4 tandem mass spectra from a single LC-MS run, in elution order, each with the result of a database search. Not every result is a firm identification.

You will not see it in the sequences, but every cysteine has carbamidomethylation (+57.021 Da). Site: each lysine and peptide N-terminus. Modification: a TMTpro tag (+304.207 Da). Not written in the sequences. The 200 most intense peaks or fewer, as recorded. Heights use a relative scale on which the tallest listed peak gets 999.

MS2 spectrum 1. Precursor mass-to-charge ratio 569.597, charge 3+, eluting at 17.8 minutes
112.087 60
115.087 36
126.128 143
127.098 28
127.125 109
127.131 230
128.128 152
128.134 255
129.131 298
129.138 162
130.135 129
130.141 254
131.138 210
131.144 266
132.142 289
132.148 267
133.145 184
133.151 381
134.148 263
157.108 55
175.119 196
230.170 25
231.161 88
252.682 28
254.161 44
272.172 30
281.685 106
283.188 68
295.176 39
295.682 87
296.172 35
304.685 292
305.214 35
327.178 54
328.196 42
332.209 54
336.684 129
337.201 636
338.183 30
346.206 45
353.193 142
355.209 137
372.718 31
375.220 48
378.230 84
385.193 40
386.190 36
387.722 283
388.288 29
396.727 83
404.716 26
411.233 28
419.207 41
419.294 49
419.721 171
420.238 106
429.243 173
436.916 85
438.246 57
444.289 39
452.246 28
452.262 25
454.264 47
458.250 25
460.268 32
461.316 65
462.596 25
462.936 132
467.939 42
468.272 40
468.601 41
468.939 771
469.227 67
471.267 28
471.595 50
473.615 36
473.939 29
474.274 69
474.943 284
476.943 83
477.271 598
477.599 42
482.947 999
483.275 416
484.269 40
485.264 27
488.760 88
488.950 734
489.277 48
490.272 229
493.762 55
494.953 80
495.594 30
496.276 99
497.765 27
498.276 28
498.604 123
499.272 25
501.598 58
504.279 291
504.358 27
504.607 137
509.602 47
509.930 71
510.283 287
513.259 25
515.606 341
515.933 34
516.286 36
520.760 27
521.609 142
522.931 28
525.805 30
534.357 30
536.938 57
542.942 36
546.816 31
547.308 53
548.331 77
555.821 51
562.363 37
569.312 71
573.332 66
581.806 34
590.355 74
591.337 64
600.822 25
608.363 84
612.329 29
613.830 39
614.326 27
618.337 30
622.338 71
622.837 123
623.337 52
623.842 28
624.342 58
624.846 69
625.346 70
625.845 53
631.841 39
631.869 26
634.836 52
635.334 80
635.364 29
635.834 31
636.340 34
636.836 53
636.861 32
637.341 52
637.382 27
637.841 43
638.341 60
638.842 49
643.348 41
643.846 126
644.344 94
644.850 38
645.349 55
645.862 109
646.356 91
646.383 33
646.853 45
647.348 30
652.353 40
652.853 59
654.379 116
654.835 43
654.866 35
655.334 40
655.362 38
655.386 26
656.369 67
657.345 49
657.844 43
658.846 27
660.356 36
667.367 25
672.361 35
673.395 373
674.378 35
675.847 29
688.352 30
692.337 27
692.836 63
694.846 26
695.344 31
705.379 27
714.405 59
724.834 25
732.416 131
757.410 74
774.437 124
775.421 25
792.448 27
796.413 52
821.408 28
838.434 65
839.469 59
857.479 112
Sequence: no reliable match

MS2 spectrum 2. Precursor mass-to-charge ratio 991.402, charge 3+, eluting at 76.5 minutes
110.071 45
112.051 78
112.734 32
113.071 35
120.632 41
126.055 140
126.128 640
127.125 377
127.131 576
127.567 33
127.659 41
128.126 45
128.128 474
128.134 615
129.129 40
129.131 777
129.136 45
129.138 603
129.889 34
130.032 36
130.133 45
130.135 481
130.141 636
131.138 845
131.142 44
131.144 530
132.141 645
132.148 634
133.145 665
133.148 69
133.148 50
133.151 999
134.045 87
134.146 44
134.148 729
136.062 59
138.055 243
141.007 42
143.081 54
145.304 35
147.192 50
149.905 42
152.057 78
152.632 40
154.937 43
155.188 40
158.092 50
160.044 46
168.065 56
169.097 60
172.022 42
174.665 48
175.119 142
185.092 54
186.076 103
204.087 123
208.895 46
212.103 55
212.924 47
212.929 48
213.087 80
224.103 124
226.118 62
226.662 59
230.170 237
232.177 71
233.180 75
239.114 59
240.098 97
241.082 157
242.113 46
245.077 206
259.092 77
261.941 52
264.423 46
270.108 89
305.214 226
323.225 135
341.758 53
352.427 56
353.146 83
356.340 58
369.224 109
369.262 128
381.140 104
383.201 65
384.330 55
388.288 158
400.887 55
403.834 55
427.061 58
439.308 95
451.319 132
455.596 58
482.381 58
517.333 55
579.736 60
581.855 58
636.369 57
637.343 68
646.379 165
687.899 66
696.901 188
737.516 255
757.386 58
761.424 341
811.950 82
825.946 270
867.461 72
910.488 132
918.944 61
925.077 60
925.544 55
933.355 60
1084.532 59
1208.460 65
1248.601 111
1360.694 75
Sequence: KPAQEETEET[+79.9663]SS[+79.9663]QES[+79.9663]AEED
Conf.: outside chance, 35%
Next best: KPAQEETEET[+79.9663]S[+79.9663]SQES[+79.9663]AEED (outside chance, 15%); KPAQEETEETS[+79.9663]S[+79.9663]QES[+79.9663]AEED (outside chance, 10%); KPAQEETEET[+79.9663]S[+79.9663]S[+79.9663]QESAEED (outside chance, 5%); something unlisted (outside chance, 35%)
Same sequence; the site is what is uncertain.
Labelled peaks (best match): 133.151 (reporter), 131.138 (reporter), 129.131 (reporter), 134.148 (reporter), 133.145 (reporter), 132.141 (reporter), 126.128 (reporter), 130.141 (reporter), 132.148 (reporter), 128.134 (reporter), 129.138 (reporter), 127.131 (reporter), 131.144 (reporter), 130.135 (reporter), 128.128 (reporter), 127.125 (reporter), 761.424 (b8++), 825.946 (b9++), 737.516 (b1), 305.214 (cleaved tag), 245.077 (y2-H2O), 696.901 (b7++), 646.379 (b6++), 369.262 (b1++), 867.461 (b10-H3PO4++), 133.148 (reporter), 687.899 (b7-H2O++), 581.855 (b5++), 517.333 (b4++), 133.148 (reporter), 128.126 (reporter), 129.136 (reporter), 130.133 (reporter), 134.146 (reporter), 131.142 (reporter), 129.129 (reporter)

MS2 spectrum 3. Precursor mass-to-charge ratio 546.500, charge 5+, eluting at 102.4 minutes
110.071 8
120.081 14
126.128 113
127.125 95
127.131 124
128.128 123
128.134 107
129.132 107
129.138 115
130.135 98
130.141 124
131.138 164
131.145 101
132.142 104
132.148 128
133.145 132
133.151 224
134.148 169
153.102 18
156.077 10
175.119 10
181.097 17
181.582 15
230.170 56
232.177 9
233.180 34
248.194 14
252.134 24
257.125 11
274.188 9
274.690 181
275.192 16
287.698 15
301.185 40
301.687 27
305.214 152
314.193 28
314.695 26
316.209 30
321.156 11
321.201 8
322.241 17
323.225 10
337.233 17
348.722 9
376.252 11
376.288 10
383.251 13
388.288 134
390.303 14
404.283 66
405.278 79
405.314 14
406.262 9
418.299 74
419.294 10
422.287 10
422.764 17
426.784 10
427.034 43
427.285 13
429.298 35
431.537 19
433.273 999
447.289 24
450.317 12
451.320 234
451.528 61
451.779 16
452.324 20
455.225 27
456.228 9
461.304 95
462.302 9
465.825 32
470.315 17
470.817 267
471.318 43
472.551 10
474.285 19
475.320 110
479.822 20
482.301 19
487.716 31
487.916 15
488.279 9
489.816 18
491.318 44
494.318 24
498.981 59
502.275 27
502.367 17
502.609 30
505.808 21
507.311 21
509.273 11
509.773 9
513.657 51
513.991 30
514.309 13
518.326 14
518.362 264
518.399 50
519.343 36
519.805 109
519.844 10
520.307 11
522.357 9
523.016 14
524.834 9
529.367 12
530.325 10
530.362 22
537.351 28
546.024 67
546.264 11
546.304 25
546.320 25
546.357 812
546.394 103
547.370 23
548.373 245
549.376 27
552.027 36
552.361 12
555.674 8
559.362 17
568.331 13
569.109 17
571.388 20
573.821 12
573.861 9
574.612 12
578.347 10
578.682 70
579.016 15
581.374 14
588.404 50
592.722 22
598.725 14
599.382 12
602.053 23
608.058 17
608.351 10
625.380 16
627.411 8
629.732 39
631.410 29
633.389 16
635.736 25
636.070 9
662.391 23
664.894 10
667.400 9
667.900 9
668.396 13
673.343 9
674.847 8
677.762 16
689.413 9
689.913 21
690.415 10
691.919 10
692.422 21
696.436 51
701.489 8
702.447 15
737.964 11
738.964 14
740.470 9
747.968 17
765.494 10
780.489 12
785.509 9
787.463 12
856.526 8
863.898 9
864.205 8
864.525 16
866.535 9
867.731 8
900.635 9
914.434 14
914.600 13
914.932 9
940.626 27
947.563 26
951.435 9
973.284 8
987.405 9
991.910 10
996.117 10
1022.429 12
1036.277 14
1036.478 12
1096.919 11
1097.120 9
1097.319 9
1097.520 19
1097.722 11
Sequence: VAIIRT[+79.9663]PPKS[+79.9663]PAT[+79.9663]PK
Conf.: secure, 99%
Next best: -
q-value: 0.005
Protein match: Microtubule-associated protein 2 (MAP2, P11137)
Protein's organism: Homo sapiens
Labelled peaks: 470.817 (b6-H3PO4++), 548.373 (y2), 451.320 (y1), 133.151 (reporter), 274.690 (y2++), 134.148 (reporter), 131.138 (reporter), 305.214 (cleaved tag), 133.145 (reporter), 132.148 (reporter), 127.131 (reporter), 130.141 (reporter), 128.128 (reporter), 129.138 (reporter), 126.128 (reporter), 475.320 (b2), 519.805 (b6++), 129.132 (reporter), 128.134 (reporter), 132.142 (reporter), 131.145 (reporter), 130.135 (reporter), 127.125 (reporter), 404.283 (b1), 588.404 (b3), 471.318 (b6-H3PO4++ isotope), 519.343 (b7-H3PO4++), 429.298 (b5++), 316.209 (y3-H3PO4++), 631.410 (y3-H3PO4), 940.626 (b6-H3PO4), 549.376 (y2 isotope), 530.362 (y2-H2O), 452.324 (y1 isotope), 275.192 (y2++ isotope), 702.447 (y4-H3PO4), 568.331 (b7++), 520.307 (b6++ isotope), 376.288 (a1), 608.351 (b8-NH3++), 519.844 (b7-H3PO4++ isotope), 701.489 (b4), 627.411 (int(PPK)), 555.674 (b9+++)

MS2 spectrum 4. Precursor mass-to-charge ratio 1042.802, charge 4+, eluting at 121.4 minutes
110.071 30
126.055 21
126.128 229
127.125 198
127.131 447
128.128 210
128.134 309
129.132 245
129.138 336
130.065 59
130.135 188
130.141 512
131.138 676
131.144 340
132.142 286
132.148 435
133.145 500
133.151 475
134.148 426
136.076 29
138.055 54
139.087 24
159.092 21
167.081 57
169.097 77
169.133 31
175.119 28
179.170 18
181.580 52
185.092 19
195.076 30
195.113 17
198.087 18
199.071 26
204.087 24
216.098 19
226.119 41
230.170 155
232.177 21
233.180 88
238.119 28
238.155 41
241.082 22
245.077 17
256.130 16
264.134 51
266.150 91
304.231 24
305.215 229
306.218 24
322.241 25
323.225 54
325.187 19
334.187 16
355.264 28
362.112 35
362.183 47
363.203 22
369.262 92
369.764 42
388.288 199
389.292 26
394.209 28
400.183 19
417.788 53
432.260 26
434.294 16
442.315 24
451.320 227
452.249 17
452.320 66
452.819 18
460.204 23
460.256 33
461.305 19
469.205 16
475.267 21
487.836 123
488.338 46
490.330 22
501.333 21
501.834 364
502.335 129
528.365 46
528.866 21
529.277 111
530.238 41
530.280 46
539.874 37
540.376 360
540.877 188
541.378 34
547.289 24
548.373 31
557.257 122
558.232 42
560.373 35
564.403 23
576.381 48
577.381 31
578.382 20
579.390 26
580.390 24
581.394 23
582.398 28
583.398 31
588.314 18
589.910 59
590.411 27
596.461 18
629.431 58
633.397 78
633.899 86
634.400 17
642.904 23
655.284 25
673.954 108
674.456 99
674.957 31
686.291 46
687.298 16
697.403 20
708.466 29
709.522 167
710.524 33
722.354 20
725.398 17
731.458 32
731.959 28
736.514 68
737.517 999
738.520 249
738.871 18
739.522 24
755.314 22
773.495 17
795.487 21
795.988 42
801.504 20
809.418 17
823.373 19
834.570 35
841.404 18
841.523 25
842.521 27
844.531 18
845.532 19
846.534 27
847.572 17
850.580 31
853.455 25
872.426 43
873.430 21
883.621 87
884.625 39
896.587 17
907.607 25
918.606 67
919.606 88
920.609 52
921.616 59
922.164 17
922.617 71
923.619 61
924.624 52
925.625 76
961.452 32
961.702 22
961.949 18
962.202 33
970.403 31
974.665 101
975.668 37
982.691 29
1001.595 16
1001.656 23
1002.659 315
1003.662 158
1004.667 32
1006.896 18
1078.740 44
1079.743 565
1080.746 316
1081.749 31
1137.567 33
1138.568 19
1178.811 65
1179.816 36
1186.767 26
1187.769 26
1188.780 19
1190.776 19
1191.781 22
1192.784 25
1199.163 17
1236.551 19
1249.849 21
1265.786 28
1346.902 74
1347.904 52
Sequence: KPPAPPS[+79.9663]PVQSQS[+79.9663]PSTNWS[+79.9663]PAVPVKK
Conf.: uncertain, 45%
Next best: KPPAPPS[+79.9663]PVQS[+79.9663]QSPSTNWS[+79.9663]PAVPVKK (outside chance, 15%); KPPAPPS[+79.9663]PVQSQSPS[+79.9663]TNWS[+79.9663]PAVPVKK (outside chance, 10%); KPPAPPS[+79.9663]PVQSQSPST[+79.9663]NWS[+79.9663]PAVPVKK (outside chance, 10%); something unlisted (outside chance, 20%)
Same sequence; the site is what is uncertain.
Labelled peaks (best match): 737.517 (b1), 131.138 (reporter), 1079.743 (y4), 130.141 (reporter), 133.145 (reporter), 133.151 (reporter), 127.131 (reporter), 132.148 (reporter), 134.148 (reporter), 501.834 (b4++), 540.376 (y4++), 131.144 (reporter), 129.138 (reporter), 1080.746 (y4 isotope), 1002.659 (b4), 128.134 (reporter), 132.142 (reporter), 738.520 (b1 isotope), 129.132 (reporter), 305.215 (cleaved tag), 126.128 (reporter), 451.320 (y1), 128.128 (reporter), 127.125 (reporter), 130.135 (reporter), 540.877 (y4++ isotope), 709.522 (a1), 1003.662 (b4 isotope), 502.335 (b4++ isotope), 673.954 (y7++), 974.665 (a4), 674.456 (y7++ isotope), 369.262 (b1++), 266.150 (int(PPA)), 883.621 (y2), 633.899 (b7-H3PO4++ isotope), 633.397 (b7-H3PO4++), 169.097 (int(PA)), 1346.902 (y7), 452.320 (y1 isotope), 1178.811 (y5), 589.910 (y5++), 629.431 (int(PVK)), 167.081 (int(PS-H2O)), 417.788 (b2++), 1347.904 (y7 isotope), 686.291 (int(PPS[+79.9663]PVQ)), 558.232 (int(PPS[+79.9663]PV)), 369.764 (b1++ isotope), 884.625 (y2 isotope), 975.668 (a4 isotope), 1179.816 (y5 isotope), 362.112 (int(PPS[+79.9663])), 834.570 (b2), 541.378 (y4++ 2nd isotope), 710.524 (a1 isotope), 460.256 (int(PPAPP)), 1004.667 (b4 2nd isotope), 731.458 (b9-H3PO4++), 1081.749 (y4 2nd isotope), 674.957 (y7++ 2nd isotope), 708.466 (y8-H3PO4++), 982.691 (y3), 731.959 (b9-H3PO4++ isotope), 1265.786 (b7-H3PO4), 590.411 (y5++ isotope), 306.218 (cleaved tag isotope), 442.315 (y2++), 739.522 (b1 2nd isotope), 363.203 (int(PPAP)), 159.092 (W immonium), 1249.849 (y6), 795.487 (b10-H3PO4++), 801.504 (y9-H3PO4++), 325.187 (int(PVQ)), 185.092 (int(PS)), 400.183 (int(PSTN)), 216.098 (int(QS)), 198.087 (int(QS-H2O)), 896.587 (int(PAVPVK)), 195.113 (int(PP)), 634.400 (b7-H3PO4++ 2nd isotope), 687.298 (int(PPS[+79.9663]PVQ) isotope), 434.294 (y1-NH3)

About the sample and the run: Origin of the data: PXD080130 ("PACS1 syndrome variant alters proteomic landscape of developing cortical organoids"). Material from Homo sapiens was analysed. Sample details: material: cortical organoids. Proteins were digested with trypsin. The mass spectrometer used was Orbitrap Fusion Lumos, with HCD as the fragmentation method.